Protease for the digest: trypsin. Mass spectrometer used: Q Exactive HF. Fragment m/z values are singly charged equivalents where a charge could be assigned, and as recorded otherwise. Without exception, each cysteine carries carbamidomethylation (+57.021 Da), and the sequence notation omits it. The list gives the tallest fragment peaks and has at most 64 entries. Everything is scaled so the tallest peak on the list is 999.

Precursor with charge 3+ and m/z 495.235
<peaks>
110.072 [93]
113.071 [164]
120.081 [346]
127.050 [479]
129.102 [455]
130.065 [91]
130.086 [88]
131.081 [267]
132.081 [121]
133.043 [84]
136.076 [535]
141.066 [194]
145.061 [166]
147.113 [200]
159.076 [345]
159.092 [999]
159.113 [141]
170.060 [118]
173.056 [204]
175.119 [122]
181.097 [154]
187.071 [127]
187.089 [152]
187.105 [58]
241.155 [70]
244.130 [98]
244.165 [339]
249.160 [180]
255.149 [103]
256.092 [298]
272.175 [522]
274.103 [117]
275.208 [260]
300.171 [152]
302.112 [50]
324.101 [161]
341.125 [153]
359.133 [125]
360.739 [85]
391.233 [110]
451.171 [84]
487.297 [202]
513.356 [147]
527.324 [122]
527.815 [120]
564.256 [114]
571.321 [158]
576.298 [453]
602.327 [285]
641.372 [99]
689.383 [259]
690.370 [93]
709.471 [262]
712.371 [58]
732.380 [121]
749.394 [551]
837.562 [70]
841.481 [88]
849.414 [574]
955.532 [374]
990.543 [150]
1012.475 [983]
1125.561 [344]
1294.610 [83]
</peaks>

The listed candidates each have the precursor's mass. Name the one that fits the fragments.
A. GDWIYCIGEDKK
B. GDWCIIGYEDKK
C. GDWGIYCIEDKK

Option A, GDWIYCIGEDKK.

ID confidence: almost certain, 99%
Annotation:
m/z 147.113: y1
m/z 275.208: y2
m/z 576.298: y5
m/z 689.383: y6
m/z 849.414: y7
m/z 1012.475: y8
m/z 1125.561: y9
m/z 173.056: b2
m/z 359.133: b3
m/z 129.102: y1-H2O
m/z 130.086: y1-NH3
m/z 187.105: y3-NH3++
m/z 1294.610: y10-NH3
m/z 341.125: b3-H2O
m/z 145.061: a2
m/z 133.043: imm C(cam)
m/z 136.076: imm Y
m/z 159.092: imm W